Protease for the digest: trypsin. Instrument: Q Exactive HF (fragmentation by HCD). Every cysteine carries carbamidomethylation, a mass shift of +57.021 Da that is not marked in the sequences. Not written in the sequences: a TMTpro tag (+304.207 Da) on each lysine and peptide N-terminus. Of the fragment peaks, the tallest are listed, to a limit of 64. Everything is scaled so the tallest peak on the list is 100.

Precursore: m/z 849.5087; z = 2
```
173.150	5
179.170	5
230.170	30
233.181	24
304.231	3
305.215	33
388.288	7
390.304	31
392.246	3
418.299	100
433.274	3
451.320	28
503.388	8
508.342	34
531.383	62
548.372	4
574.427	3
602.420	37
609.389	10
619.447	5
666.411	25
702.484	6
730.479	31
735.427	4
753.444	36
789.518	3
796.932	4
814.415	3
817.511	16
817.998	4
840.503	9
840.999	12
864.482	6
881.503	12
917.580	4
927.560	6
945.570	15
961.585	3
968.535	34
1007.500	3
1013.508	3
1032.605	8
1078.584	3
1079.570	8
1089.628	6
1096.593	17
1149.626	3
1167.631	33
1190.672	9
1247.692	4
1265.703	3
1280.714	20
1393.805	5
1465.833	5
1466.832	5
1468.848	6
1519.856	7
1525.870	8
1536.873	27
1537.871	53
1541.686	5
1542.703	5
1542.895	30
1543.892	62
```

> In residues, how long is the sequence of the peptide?
Residue count: 11.

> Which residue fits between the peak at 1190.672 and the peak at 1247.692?
They sit 57.020 apart, and that matches glycine (G) (residue mass 57.021).

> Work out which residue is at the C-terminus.
Lysine (K)

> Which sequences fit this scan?
LIAQSQSGTGK
Probability: 99%
Other possibilities: none close

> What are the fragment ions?
tag ion 305.215; a(1) 390.304; b(1) 418.299; y(1) 451.320; a(2) 503.388; y(2) 508.342; b(2) 531.383; a(3) 574.427; b(3) 602.420; y(3) 609.389; y(4) 666.411; a(4) 702.484; b(4) 730.479; y(5)-H2O 735.427; y(5) 753.444; a(5) 789.518; b(5) 817.511; p-H2O^2 840.503; p-NH3^2 840.999; y(6)-NH3 864.482; y(6) 881.503; a(6) 917.580; b(6)-H2O 927.560; b(6) 945.570; y(7) 968.535; b(7) 1032.605; y(8)-H2O 1078.584; y(8)-NH3 1079.570; b(8) 1089.628; y(8) 1096.593; y(9)-H2O 1149.626; y(9) 1167.631; b(9) 1190.672; b(10) 1247.692; y(10) 1280.714